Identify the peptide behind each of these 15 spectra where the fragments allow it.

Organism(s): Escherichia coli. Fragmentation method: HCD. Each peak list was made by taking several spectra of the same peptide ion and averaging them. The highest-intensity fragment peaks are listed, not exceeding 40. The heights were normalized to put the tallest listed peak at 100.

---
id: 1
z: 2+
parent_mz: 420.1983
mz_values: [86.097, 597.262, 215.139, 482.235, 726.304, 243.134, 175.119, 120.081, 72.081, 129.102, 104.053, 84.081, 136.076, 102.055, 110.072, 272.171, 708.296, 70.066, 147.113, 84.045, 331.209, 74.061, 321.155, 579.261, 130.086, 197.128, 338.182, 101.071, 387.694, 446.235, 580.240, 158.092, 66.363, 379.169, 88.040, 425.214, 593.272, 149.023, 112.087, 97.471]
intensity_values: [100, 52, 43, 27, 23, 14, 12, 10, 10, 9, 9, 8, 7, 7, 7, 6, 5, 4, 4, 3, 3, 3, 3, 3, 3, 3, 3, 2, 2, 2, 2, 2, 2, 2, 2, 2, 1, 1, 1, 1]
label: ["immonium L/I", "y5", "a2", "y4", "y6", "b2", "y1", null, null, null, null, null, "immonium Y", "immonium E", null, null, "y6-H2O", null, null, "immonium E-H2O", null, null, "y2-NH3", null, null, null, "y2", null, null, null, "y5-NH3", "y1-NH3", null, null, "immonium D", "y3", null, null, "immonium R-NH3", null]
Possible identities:
- LEDGSYR	99%

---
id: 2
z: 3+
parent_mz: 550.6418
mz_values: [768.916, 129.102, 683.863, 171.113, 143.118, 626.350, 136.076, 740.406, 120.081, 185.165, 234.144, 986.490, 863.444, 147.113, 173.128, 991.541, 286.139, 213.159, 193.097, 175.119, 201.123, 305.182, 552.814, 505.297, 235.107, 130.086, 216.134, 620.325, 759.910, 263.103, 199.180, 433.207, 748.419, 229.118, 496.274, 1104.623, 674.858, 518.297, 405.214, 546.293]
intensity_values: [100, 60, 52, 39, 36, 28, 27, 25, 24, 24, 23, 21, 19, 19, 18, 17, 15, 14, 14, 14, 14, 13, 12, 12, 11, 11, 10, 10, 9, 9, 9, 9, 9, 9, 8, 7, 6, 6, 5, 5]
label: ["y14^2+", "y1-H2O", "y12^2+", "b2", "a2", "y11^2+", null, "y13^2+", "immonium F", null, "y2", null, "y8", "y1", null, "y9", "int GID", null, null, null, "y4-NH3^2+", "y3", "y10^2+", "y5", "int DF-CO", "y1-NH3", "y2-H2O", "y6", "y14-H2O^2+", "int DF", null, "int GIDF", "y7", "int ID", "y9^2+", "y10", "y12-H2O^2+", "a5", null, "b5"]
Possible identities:
- LGIDFLKDKDSLASK	99%

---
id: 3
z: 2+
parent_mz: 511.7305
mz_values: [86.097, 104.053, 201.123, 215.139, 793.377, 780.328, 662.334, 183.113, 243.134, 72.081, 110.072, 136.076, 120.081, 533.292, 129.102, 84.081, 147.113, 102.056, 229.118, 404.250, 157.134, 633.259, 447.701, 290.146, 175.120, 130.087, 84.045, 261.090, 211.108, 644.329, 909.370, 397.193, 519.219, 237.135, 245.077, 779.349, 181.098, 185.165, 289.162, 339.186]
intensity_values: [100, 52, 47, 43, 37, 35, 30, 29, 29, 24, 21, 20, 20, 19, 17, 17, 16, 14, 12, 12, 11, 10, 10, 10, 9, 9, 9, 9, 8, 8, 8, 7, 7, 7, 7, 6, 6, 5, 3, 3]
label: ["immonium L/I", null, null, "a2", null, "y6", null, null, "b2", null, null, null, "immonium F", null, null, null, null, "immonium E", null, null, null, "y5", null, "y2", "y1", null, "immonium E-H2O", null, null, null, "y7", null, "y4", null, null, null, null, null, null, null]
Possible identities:
- LEFNNDN(deam)R	85%
- LEFNN(deam)DNR	15%

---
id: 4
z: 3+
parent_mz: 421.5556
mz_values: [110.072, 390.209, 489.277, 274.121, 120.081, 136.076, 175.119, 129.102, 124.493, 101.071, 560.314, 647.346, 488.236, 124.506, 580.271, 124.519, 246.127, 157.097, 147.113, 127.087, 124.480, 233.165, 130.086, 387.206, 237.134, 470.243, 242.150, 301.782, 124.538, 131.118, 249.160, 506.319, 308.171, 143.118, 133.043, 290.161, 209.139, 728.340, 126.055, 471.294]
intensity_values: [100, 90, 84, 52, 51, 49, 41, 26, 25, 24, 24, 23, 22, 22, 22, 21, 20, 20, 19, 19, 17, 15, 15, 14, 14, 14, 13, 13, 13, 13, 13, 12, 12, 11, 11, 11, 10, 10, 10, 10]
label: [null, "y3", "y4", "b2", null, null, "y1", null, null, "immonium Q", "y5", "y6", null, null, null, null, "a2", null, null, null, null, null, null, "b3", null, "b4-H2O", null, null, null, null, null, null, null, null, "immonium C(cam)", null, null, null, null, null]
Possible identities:
- LC(cam)ITQSAVSQR	99%

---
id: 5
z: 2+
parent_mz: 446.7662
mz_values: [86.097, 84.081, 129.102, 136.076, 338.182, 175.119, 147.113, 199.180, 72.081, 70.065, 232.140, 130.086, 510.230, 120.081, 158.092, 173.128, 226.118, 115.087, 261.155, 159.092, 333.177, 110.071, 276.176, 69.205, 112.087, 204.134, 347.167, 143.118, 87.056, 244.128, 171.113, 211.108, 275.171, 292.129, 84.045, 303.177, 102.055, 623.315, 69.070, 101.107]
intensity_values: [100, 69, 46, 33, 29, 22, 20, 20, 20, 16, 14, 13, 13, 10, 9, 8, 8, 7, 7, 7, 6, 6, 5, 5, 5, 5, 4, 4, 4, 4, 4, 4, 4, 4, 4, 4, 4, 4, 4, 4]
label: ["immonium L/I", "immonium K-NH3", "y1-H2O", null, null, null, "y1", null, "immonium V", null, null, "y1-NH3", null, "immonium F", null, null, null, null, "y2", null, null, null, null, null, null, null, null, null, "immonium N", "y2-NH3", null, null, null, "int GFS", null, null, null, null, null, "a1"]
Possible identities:
- KGFSIVNK	90%

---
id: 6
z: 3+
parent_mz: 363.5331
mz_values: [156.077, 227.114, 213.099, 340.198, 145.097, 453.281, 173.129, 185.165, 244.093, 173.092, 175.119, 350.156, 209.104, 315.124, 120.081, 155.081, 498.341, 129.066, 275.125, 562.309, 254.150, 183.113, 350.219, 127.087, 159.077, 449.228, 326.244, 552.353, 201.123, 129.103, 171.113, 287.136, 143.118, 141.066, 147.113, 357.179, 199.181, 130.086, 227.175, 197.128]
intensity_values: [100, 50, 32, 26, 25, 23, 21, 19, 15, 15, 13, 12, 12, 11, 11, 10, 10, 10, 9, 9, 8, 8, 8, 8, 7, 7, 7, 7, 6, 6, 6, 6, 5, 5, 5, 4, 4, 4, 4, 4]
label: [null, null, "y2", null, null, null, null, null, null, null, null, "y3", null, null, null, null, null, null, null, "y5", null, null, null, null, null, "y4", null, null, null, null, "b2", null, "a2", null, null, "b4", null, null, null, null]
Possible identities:
- LGADAVIVHHG	90%

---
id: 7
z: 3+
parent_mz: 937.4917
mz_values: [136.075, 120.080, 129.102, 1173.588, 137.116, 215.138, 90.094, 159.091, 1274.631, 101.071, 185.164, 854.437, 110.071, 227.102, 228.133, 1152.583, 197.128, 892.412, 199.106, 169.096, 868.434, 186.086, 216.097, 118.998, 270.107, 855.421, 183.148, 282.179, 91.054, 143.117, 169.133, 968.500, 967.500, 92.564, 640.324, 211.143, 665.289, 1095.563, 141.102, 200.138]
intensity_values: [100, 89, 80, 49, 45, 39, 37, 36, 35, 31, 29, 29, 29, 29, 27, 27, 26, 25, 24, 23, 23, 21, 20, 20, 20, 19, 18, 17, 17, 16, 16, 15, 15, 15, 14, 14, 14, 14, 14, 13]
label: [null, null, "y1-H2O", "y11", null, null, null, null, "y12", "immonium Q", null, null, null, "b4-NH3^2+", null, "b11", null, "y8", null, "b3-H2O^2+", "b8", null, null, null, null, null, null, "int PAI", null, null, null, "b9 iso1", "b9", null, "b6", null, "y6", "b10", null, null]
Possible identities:
- KPEDAVLDVQGIATVTPAIVQACTQDK	90%

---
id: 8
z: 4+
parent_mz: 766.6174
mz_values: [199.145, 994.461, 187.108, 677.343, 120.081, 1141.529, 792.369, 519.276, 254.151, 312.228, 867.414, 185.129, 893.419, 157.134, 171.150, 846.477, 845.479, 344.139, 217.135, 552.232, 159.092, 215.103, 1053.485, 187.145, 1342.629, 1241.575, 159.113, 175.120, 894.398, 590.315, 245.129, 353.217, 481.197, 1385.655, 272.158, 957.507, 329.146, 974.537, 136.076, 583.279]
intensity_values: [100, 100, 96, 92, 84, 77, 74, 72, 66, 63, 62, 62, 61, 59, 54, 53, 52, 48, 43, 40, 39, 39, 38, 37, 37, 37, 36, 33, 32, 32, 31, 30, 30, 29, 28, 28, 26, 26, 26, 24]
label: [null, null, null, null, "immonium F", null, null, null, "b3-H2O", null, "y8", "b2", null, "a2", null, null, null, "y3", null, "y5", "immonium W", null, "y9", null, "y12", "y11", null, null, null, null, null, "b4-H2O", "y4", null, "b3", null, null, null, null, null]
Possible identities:
- LASVFSSTGTGGGQEQTITSTWTTLAHHGM	90%

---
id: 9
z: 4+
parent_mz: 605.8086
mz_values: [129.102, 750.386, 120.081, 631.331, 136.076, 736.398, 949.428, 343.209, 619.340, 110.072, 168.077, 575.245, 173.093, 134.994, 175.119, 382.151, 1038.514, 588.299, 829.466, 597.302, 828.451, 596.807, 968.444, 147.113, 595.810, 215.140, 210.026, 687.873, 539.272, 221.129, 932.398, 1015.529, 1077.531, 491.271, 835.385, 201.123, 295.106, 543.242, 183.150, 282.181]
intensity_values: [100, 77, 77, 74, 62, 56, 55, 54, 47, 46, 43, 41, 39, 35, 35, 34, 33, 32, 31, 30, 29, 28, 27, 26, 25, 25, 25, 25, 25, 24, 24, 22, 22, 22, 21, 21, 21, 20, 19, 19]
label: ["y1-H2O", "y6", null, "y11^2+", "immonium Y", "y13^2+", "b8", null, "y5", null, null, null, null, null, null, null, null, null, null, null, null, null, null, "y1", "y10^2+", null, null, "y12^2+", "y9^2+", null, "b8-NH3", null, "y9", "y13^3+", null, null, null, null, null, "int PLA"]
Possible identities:
- LKEQYGDN(deam)PLALNNVMSEQKK	90%

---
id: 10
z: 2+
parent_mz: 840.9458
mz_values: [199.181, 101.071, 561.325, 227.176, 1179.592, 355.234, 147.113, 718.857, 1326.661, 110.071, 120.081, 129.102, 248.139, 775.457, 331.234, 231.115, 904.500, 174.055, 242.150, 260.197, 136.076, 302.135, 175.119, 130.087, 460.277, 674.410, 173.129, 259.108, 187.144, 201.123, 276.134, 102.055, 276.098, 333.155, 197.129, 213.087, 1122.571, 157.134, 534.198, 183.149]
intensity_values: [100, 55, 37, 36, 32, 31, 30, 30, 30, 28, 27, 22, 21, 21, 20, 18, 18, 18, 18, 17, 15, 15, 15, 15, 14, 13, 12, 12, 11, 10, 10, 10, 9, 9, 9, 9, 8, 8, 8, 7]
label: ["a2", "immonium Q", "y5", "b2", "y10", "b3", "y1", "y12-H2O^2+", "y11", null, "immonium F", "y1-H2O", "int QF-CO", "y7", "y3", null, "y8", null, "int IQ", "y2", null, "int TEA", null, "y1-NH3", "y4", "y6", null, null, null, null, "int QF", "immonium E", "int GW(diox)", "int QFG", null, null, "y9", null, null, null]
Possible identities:
- LIQFGW(diox)ETITEALK	99%

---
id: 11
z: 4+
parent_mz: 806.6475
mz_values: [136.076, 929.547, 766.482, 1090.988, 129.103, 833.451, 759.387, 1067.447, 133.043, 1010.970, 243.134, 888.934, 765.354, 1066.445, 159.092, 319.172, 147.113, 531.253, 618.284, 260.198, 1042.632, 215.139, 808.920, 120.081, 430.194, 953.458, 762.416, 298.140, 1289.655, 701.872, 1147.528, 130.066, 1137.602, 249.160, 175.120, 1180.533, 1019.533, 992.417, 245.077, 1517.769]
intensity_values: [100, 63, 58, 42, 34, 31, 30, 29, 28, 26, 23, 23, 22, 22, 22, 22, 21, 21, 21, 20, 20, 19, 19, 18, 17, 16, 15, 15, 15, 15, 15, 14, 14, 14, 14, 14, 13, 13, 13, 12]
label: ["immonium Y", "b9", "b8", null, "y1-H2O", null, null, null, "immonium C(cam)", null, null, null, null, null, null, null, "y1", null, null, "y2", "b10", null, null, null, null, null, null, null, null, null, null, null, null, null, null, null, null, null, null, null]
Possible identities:
- KLIAGPSVYIC(cam)DEC(cam)VDLC(cam)N(deam)DIIREEIK	60%

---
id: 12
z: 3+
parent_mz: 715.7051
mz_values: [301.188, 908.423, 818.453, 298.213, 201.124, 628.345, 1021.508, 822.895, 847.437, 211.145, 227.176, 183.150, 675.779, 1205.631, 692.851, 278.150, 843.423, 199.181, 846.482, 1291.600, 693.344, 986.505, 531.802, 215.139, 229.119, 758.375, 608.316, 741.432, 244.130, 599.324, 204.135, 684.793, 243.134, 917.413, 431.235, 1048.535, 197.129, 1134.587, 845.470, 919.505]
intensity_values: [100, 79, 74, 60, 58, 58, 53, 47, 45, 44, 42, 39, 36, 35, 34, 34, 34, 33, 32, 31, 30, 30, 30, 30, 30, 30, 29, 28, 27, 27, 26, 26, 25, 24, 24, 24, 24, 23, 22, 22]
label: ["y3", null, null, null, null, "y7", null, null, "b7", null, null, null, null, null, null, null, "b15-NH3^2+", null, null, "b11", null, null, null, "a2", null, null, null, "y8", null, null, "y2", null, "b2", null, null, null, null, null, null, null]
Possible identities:
- LERYN(deam)GLPSMEILGQAAPGK	90%

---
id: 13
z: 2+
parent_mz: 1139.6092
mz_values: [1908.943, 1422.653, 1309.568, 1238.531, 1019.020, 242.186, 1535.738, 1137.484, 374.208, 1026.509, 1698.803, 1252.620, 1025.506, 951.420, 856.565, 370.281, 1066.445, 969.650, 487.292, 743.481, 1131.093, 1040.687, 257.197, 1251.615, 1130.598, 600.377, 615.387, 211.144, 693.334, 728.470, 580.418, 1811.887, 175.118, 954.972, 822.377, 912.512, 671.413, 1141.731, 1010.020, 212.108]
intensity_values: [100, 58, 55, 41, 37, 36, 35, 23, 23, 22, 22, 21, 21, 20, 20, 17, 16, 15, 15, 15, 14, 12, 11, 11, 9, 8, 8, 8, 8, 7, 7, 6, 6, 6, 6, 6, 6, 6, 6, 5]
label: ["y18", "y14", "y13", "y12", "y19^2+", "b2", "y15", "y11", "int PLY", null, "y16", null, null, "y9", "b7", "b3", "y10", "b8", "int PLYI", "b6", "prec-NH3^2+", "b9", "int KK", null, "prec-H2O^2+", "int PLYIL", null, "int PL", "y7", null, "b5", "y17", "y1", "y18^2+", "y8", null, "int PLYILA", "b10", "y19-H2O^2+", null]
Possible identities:
- LKKPLYILATADEETSMAGAR	99%

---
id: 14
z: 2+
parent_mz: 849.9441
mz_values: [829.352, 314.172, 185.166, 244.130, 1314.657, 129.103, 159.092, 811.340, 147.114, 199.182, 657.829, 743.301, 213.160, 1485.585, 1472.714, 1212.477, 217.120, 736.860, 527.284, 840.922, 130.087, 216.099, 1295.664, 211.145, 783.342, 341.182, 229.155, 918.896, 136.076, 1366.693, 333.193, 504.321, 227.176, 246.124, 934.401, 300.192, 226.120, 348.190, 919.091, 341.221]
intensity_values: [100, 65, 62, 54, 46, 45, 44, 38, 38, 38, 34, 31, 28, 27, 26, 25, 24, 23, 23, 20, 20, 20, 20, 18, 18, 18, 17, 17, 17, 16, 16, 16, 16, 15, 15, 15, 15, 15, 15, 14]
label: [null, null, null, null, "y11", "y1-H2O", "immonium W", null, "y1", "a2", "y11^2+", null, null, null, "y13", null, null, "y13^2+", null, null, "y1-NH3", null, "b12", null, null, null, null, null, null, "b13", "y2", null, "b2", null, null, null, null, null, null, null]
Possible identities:
- LIGTPDEQRVADAWK	90%

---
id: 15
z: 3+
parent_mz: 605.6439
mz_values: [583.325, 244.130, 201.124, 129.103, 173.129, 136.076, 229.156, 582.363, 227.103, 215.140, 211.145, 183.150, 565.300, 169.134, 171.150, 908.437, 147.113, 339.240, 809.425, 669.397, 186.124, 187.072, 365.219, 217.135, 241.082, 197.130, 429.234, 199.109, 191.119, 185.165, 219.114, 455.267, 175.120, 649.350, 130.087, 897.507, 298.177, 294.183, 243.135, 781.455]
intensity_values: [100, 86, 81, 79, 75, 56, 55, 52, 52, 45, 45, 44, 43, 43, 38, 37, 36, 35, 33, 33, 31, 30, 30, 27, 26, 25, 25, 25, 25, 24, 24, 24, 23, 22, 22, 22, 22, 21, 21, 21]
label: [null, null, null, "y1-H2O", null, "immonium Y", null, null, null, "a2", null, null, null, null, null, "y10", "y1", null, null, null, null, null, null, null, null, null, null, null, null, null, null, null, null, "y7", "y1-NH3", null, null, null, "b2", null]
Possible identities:
- LEALFYGLGSDGSVSATK	60%